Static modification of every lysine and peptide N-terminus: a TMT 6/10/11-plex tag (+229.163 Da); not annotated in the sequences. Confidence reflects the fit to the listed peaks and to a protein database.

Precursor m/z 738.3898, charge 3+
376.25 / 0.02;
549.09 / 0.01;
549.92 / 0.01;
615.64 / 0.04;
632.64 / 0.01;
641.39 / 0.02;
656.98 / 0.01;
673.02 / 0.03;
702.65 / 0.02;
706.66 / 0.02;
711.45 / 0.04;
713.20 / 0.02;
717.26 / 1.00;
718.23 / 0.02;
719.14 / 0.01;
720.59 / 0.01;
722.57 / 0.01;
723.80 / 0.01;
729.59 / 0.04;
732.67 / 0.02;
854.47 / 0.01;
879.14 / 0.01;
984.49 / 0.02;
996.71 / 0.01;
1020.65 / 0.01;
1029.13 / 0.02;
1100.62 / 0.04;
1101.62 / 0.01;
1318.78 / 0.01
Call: YLTM[+15.9949]DDLTTALEGNRVR
Confidence: 60%
Precursor neutral mass: 2212.148 Da
Peak annotations: 615.64 -> y11^2 | 673.02 -> y12^2 | 732.67 -> parent-H2O^3

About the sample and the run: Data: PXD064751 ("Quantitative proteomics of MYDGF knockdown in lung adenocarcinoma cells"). Sample organism: Homo sapiens. Digested with trypsin. Spectra from Orbitrap Fusion Lumos, fragmentation method CID. Expect fragment mass errors of up to 0.5 m/z.